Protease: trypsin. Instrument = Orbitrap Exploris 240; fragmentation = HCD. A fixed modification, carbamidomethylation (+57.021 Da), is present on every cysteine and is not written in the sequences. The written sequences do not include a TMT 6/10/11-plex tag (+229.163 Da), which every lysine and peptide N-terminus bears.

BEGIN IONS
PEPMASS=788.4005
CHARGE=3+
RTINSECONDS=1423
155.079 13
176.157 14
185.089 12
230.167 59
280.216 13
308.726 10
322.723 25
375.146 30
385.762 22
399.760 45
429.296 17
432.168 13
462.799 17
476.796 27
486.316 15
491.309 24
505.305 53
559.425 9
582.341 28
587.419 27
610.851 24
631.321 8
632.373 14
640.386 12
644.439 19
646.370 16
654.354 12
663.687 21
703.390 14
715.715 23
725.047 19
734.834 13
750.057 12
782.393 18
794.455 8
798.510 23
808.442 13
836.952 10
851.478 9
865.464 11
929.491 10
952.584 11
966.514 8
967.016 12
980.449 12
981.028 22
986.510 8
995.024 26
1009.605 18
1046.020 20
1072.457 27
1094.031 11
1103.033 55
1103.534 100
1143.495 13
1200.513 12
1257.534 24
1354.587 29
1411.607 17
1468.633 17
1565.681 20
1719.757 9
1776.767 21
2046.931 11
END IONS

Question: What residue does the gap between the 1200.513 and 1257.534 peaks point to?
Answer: The match is glycine (G): gap 57.021, residue mass 57.021.

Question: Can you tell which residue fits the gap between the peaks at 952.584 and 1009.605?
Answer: The distance between the peaks is 57.021, which fits the residue mass of glycine (G), 57.021.

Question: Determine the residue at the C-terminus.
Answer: It is aspartate (D).

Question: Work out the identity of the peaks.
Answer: internal-GP = 155.08; internal-PS = 185.09; intact tag = 230.17; b2++ = 322.72; y4+ = 375.15; b4++ = 399.76; y5+ = 432.17; b6++ = 476.80; b7++ = 505.31; a1+ = 559.43; b9++ = 582.34; b1+ = 587.42; b10++ = 610.85; b2+ = 644.44; b11++ = 646.37; b13++ = 703.39; parent-H2O+++ = 782.39; b4+ = 798.51; b15-NH3++ = 808.44; b16-NH3++ = 836.95; b17-NH3++ = 865.46; b19-NH3++ = 929.49; b6+ = 952.58; b20++ = 966.51; b20++ isotope = 967.02; b21-NH3++ = 986.51; b21++ = 995.02; b7+ = 1009.61; y14+ = 1072.46; y15+ = 1143.50; y16+ = 1200.51; y17+ = 1257.53; y18+ = 1354.59; y19+ = 1411.61; y20+ = 1468.63; y21+ = 1565.68; y23+ = 1719.76; y24+ = 1776.77

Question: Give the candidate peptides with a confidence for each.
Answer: KGPGPGGPGGAGGARGGAGGGPSGD (very high)